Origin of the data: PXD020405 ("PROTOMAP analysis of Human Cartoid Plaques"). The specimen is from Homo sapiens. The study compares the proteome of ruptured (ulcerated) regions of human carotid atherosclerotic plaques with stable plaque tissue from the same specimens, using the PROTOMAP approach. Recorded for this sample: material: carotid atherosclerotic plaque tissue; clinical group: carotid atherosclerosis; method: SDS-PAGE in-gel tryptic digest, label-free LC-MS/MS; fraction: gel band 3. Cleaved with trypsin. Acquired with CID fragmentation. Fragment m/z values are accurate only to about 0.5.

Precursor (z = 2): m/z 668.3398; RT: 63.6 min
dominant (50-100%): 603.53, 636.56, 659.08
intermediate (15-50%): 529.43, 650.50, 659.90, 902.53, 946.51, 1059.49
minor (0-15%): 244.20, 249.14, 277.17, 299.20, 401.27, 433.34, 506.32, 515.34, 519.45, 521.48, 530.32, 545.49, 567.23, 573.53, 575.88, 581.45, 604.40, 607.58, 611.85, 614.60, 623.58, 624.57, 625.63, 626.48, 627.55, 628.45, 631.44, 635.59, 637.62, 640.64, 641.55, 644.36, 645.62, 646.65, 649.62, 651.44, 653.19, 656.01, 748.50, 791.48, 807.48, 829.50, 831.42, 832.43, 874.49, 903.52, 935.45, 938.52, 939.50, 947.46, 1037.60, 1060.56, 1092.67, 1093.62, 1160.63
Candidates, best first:
1. GQIVFM(+15.99)N(+0.98)REPK (0.98)
Chemical formula: C58H94N16O18S
Monoisotopic mass: 1334.6653 Da
Bond coverage: 7 of 10
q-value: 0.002
Observed mass: 1334.665 Da
Fragment matches: y2 = 244.20, y4 = 529.43, y5 = 644.36, y6 = 791.48, y7 = 938.52, y8 = 1037.60, y8^2 = 519.45, y9^2 = 575.88, b3 = 299.20, b5 = 545.49, b7 = 807.48, b9 = 1092.67, b8-17 = 946.51, precursor-18^2 = 659.08, y7 13C = 939.50, b8-17 13C = 947.46, b9 13C = 1093.62